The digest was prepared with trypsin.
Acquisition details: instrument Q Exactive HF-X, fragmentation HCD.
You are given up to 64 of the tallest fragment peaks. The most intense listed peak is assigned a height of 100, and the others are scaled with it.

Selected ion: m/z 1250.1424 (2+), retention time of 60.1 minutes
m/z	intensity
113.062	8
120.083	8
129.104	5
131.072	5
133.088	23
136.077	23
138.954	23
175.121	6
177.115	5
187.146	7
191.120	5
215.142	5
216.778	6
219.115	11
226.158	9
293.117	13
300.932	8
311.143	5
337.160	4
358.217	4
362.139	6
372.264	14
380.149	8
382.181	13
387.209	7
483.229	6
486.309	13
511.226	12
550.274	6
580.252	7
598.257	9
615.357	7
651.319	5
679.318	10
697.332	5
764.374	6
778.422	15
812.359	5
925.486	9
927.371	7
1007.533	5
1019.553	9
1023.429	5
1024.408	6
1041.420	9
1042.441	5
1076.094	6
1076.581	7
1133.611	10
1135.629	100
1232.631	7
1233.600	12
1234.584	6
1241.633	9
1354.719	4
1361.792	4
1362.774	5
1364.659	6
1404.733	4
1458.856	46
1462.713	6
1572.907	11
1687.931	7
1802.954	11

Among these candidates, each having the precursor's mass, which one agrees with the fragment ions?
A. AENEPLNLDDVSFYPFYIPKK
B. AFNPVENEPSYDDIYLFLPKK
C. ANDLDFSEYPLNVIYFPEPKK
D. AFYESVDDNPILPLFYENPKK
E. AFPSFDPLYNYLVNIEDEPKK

Option D. Looking at matched b and y ions, we get 1 for A, 2 for B, 1 for C, 20 for D and 3 for E.

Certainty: 0.99
Peak assignments:
372.26 y3
486.31 y4
615.36 y5
778.42 y6
925.49 y7
1135.63 y9
1361.79 y11
1458.86 y12
1572.91 y13
1687.93 y14
1802.95 y15
219.12 b2
382.18 b3
511.23 b4
598.26 b5
697.33 b6
812.36 b7
927.37 b8
1041.42 b9
1364.66 b12
129.10 y1-H2O
580.25 b5-H2O
679.32 b6-H2O
1023.43 b9-H2O
1024.41 b9-NH3
191.12 a2
483.23 a4
1241.63 precursor-NH3++
226.16 internal PK
293.12 internal YE
311.14 internal FY
358.22 internal PLF
362.14 internal YES-H2O
380.15 internal YES
764.37 internal PLFYEN
120.08 imm. F
136.08 imm. Y